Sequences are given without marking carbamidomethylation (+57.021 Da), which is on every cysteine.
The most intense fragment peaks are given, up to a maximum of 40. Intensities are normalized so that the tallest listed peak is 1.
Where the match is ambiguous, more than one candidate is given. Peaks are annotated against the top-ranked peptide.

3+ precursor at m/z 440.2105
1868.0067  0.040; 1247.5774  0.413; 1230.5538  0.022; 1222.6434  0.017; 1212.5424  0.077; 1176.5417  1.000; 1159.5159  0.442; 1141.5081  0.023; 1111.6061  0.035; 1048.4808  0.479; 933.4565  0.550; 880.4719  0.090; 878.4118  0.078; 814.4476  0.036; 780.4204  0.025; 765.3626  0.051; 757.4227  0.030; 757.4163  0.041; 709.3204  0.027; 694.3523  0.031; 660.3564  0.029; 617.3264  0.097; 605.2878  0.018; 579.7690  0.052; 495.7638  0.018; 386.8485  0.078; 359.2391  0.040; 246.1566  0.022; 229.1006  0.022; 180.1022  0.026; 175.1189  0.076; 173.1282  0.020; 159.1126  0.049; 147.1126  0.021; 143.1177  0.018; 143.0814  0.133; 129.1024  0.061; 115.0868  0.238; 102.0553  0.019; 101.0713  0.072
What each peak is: y1 175.1189, y2 246.1566, y3 359.2391, y5 617.3264, y7 933.4565, y8 1048.4808, y9 1176.5417, y10 1247.5774, b2 143.0814, y9-17 1159.5159, y9-18^2 579.7690, y10-17 1230.5538, a2 115.0868, Q immonium 101.0713, E immonium 102.0553
Possible peptides:
  AAQDCREELAR (confidence 0.99)
Modified residues: only the fixed ones; Elemental formula: C51H87N19O20S; Precursor mass error: +0.1 ppm; Share of listed intensity explained: 79%; Organism: Homo sapiens; Residues whose order the peaks leave open: C5-R6

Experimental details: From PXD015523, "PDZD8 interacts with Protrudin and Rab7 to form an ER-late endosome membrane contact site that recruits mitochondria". Source organism: Homo sapiens. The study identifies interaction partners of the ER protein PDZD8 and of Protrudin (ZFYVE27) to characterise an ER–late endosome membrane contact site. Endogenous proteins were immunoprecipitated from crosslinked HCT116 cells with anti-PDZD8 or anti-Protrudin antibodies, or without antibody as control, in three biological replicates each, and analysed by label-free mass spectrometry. Experimental condition: strain: HCT116; material: cells; treatment: DSP crosslinking; extract: immunoprecipitation, on-bead tryptic digest. The digest was prepared with trypsin. Analysis was carried out on Q Exactive Plus. Charge deconvolution was applied to those fragments whose charge was readable.